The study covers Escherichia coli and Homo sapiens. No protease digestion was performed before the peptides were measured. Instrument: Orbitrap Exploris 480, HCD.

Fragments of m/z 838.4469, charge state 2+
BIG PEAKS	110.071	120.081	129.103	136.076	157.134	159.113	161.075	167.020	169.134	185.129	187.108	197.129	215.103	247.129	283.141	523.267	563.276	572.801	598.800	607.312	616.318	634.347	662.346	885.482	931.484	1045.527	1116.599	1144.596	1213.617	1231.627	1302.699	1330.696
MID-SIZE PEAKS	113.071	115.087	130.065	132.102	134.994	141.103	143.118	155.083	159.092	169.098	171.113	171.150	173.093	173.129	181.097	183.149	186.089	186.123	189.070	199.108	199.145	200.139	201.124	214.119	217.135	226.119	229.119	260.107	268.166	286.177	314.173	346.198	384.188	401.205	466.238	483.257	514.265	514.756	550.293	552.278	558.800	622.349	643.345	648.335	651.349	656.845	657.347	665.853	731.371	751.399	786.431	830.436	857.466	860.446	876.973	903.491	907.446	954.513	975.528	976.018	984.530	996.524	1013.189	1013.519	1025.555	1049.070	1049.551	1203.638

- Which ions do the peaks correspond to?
  m/z 662.346: b6
m/z 607.312: b12-H2O 2+
m/z 120.081: Imm-F
m/z 1045.527: b10
m/z 523.267: b10 2+
m/z 247.129: y2
m/z 1213.617: b12-H2O
m/z 931.484: b9
m/z 572.801: b11 2+
m/z 1116.599: a11
m/z 616.318: b12 2+
m/z 1330.696: b13
m/z 563.276: b5
m/z 1302.699: a13
m/z 1231.627: b12
m/z 1144.596: b11
m/z 634.347: a6
m/z 161.075: a2
m/z 346.198: y3
m/z 132.102: y1
m/z 189.070: b2
m/z 860.446: b8
m/z 384.188: internal-PTAN
m/z 483.257: internal-PTANV
m/z 657.347: b13-H2O 2+ M+1
m/z 656.845: b13-H2O 2+
m/z 286.177: internal-VSV
m/z 401.205: internal-SVVD
m/z 268.166: internal-VSV-H2O
m/z 314.173: internal-VVD
m/z 260.107: b3
m/z 514.756: b10-NH3 2+
m/z 229.119: y2-H2O
m/z 665.853: b13 2+
m/z 903.491: a9
m/z 514.265: b10-H2O 2+
m/z 1203.638: a12

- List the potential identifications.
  {"GMAFRVPTANVSVVDL": "confident, 99%"}

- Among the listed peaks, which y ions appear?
  y1, y2 and y3.